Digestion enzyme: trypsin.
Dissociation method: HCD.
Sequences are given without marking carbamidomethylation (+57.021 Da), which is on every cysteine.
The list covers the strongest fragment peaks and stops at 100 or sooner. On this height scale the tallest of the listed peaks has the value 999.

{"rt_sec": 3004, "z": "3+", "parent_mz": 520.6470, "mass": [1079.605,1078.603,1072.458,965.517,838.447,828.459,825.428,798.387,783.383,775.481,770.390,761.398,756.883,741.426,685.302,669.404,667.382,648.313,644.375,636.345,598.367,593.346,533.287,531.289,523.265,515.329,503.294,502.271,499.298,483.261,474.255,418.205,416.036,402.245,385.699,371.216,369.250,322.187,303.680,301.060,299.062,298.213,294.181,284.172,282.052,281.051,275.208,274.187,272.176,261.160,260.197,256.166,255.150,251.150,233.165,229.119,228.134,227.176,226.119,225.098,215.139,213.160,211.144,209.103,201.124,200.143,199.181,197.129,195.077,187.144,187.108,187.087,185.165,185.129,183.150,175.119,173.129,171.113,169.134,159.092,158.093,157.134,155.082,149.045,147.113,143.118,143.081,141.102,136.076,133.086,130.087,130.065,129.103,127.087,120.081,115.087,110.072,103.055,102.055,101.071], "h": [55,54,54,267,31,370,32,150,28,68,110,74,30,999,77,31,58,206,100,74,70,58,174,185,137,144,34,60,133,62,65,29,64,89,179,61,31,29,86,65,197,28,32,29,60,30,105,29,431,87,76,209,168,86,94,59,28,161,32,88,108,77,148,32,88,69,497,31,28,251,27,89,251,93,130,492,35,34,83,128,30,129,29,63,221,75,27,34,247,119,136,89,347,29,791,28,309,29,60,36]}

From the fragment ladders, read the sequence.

Precursor m/z 520.6470, charge 3+, neutral mass 1558.919 Da.

From a start of water plus a proton (19.018), the y ions read from the C-terminal end:
y1 175.119: +156.101 = R
y 644.375: +469.256 = an unread stretch
y 741.426: +97.051 = P
y 828.459: +87.033 = S
y 965.517: +137.058 = H
y 1078.603: +113.086 = L/I
Last y ion to MH+: 481.32 = an unread stretch

b ladder (N-terminus first), start = proton (1.007):
b2 227.176: +226.169 = possibly L/I + L/I
b3 298.213: +71.037 = A
b4 369.250: +71.037 = A

The complement of y 1078.603 lies 113.08 from b 369.250: L/I

Putting the steps together: [226.169 Da]AALLHSP[469.256 Da]R. This is not a full sequence. Any L could be I.

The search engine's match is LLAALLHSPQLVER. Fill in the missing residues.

Gap 226.169 -> LL (226.168)
Gap 469.256 -> QLVE (469.254)
The peptide's calculated mass is 1558.920 Da.

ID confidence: probable
Interpreted peaks: {"101.071": "immonium Q", "102.055": "immonium E", "110.072": "immonium H", "158.093": "y1-NH3", "175.119": "y1", "199.181": "a2", "227.176": "b2", "256.166": "LAA internal", "298.213": "b3", "369.250": "b4", "371.216": "y6^2+", "474.255": "y8-H2O^2+", "483.261": "y8^2+", "531.289": "y9-NH3^2+", "644.375": "y5", "667.382": "y12^2+", "741.426": "y6", "828.459": "y7", "965.517": "y8", "1078.603": "y9", "1079.605": "y9 M+1"}